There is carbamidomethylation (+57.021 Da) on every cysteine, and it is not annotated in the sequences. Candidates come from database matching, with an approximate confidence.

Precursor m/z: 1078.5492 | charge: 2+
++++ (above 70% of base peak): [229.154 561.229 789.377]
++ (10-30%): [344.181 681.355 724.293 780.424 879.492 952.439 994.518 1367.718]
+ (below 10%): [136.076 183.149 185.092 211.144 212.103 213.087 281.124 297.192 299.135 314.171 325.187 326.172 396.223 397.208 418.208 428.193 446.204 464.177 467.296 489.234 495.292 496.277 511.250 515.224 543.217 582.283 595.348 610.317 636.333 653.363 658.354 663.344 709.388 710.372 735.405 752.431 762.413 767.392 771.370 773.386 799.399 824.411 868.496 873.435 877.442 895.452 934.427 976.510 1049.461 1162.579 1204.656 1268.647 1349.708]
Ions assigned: y_2 +PL (229.154), y_3 +D (344.181), y_8 (789.377), y_9 +Y (952.439), y_11 +PL (1162.579), b_6 (495.292), b_8 +GE (681.355), b_9 +V (780.424), b_10 +V (879.492), b_11 +D (994.518), b_13 +PL (1204.656), b_14 +Y (1367.718), y_2-H2O (211.144), y_3-H2O (326.172), y_8-H2O (771.370), y_9-H2O (934.427), b_8-H2O (663.344), b_9-H2O (762.413), b_11-H2O (976.510), b_14-H2O (1349.708), a_6 (467.296), a_8 (653.363), a_9 (752.431), int DP-CO (185.092), int GGP (212.103), int DP (213.087), int PGGS (299.135), int VVD (314.171), int GGPL (325.187), int PLGE (397.208), int PGGSF (446.204), int DPLY (489.234), int PLGEV (496.277), int PGGSFD (561.229), int PLGEVV (595.348), imm. Y (136.076)
Ranked matches: {"VAGGPLGEVVDPLYPGGSFDPL": "90%"}
PTMs: none | Precursor error: +0.1 ppm | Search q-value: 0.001 | Residues the ladder does not order: V1-L6, G7-E8, P12-L13, P15-F19, P21-L22

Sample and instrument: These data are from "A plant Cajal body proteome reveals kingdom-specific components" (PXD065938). The sample comes from Nicotiana benthamiana. Recorded for this sample: material: leaf nuclear fractions and isolated Cajal bodies; extract: fluorescence-activated sorted nuclei and particles, crosslink reversed; method: label-free, Orbitrap Exploris 480, top20 HCD; pooled peak list. The peptides result from digestion with trypsin. Note that fragments of known charge are reported as if singly charged.